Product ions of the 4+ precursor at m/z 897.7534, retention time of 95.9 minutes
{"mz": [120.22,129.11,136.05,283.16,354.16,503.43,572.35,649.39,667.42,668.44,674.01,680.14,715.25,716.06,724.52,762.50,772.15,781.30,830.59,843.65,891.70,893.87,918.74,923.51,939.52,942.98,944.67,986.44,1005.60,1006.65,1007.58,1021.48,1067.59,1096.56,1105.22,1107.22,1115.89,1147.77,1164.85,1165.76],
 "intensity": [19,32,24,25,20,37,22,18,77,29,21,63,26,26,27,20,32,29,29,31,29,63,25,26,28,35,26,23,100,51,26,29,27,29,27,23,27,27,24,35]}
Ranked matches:
- TIEGLRGPPPSGIATLVSGIAGGGAPGQAPGALPGPGLVK: probable
Mods: none; Protein's organism: Mus musculus
Marked peaks:
| m/z | ion |
|---|---|
| 667.42 | y7+ |
| 1005.60 | y11+ |
| 503.43 | y11++ |
| 680.14 | y15++ |
| 674.01 | b14++ |
| 724.52 | b15++ +T |
| 781.30 | b16++ +L |
| 830.59 | b17++ +V |
| 1115.89 | b25++ |
| 129.11 | y1-H2O+ |
| 649.39 | y7-H2O+ |
| 762.50 | y8-H2O+ |
| 668.44 | y7+ 13C |
| 1006.65 | y11+ 13C |

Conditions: The analysed material came from Mus musculus. Recorded for this sample: strain: TX1072 female embryonic stem cell line or derived clone; material: embryonic stem cell nuclear extract; extract: anti-FLAG immunoprecipitation, on-bead digest. Digestion: trypsin. MS instrument: Orbitrap Fusion | fragmentation: HCD. Expect fragment mass errors of up to 0.5 m/z.